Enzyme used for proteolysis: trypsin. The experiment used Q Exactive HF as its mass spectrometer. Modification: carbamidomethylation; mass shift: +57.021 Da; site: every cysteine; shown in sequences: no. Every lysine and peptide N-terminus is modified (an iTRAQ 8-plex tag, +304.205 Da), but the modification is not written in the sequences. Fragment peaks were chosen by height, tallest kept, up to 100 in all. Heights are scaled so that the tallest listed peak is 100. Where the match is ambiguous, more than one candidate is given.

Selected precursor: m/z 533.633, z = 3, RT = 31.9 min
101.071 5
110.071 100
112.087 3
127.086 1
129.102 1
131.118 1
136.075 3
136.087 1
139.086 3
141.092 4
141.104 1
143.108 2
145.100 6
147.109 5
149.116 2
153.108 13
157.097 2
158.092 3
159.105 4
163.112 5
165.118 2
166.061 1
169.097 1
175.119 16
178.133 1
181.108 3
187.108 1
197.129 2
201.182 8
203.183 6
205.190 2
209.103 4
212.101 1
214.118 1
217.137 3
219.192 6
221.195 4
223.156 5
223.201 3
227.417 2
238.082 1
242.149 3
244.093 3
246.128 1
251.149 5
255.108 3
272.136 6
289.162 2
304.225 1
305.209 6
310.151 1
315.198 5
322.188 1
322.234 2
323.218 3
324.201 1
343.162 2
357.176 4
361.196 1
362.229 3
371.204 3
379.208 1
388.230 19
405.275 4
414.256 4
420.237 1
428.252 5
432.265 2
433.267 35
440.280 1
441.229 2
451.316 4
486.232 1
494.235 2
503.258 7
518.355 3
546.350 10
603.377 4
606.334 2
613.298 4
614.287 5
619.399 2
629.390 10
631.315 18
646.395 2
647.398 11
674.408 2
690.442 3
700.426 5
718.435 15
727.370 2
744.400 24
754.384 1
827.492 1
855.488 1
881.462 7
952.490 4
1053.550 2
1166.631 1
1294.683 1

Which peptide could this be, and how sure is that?
QLTAHLQDVNR
Conf.: 99%

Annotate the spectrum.
101.071	imm Q
110.071	imm H
112.087	imm R-17
158.092	y1-17
175.119	y1
181.108	int. AH-28
209.103	int. AH
214.118	int. VN
223.156	int. HL-28
242.149	int. LQ
244.093	int. QD
251.149	int. HL
272.136	y2-17
289.162	y2
310.151	int. TAH
322.188	int. AHL
343.162	int. QDV
357.176	int. LQD
371.204	y3-17
379.208	int. HLQ
388.230	y3
405.275	a1
428.252	b5^2+
433.267	b1
441.229	y7^2+
486.232	y4-17
494.235	int. HLQD
503.258	y4
518.355	a2
546.350	b2
606.334	b8^2+
613.298	y5-18
614.287	y5-17
619.399	a3
629.390	b3-18
631.315	y5
647.398	b3
690.442	a4
700.426	b4-18
718.435	b4
727.370	y6-17
744.400	y6
855.488	b5
881.462	y7
952.490	y8
1053.550	y9
1166.631	y10

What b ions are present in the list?
b1, b2, b3, b4, b5 and b8.

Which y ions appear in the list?
y1, y2, y3, y4, y5, y6, y7, y8, y9 and y10.

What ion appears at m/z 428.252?
That peak, m/z 428.252, is b5^2+: the first 5 residues (QLTAH), charge 2+.

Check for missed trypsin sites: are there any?
The peptide contains none.